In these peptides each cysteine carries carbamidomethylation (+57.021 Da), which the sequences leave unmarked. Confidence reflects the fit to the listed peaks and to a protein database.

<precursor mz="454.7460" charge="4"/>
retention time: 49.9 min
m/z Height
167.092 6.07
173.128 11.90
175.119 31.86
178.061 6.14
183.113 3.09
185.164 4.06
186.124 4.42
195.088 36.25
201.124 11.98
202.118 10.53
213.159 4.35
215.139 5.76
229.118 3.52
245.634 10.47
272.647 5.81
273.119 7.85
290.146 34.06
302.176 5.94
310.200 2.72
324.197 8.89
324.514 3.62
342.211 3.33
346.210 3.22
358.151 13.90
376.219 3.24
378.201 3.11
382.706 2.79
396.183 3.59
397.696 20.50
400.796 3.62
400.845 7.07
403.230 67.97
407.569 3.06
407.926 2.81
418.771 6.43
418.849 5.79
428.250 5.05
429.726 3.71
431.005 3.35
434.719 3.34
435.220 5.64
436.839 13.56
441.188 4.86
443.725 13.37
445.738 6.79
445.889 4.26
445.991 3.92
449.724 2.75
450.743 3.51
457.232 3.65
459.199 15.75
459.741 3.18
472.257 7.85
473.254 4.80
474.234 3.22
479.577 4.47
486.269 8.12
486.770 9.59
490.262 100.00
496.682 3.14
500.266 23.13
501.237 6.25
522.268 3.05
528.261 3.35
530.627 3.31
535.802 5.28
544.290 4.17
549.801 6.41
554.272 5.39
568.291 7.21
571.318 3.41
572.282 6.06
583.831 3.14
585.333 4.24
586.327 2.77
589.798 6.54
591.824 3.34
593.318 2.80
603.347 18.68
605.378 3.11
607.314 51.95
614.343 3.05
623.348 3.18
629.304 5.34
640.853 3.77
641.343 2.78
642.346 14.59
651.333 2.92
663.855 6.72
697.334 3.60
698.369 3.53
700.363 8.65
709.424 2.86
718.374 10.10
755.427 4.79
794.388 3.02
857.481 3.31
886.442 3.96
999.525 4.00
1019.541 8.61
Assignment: GHYTIGKEIVDLSLDR (prob. 99%)
Mods: none | Precursor mass error: +1.2 ppm | Backbone bonds with an ion: 13 of 15 | Source protein: Tubulin alpha chain (P10873) | Location: 106-121 | Protein's organism: Toxoplasma gondii | Measured neutral mass: 1814.955 Da
Annotated peaks: 167.092 (a2); 173.128 (int(LS-CO)); 175.119 (y1); 183.113 (int(LS-H2O)); 185.164 (int(IV-CO)); 186.124 (int(GK)); 195.088 (b2); 201.124 (int(LS)); 202.118 (y3++); 213.159 (int(IV)); 215.139 (int(TI)); 229.118 (int(DL)); 245.634 (y4++); 273.119 (y2-NH3); 290.146 (y2); 302.176 (y5++); 358.151 (b3); 378.201 (int(YTI)); 403.230 (y3); 428.250 (int(IGKE)); 434.719 (b8-H2O++); 441.188 (b4-H2O); 443.725 (b8++); 457.232 (int(EIVD)); 459.199 (b4); 490.262 (y4); 500.266 (b9++); 544.290 (a5); 549.801 (b10++); 554.272 (b5-H2O); 572.282 (b5); 585.333 (y5-H2O); 603.347 (y5); 607.314 (b11++); 629.304 (b6); 663.855 (b12++); 698.369 (b13-H2O++); 700.363 (y6-H2O); 718.374 (y6); 886.442 (b8); 999.525 (b9)

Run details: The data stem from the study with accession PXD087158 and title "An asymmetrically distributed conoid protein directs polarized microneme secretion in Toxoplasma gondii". Sample: Toxoplasma gondii ME49. Sample details: extract: streptavidin enrichment of biotinylated proteins, in-gel tryptic digest. Digestion of the proteins employed trypsin.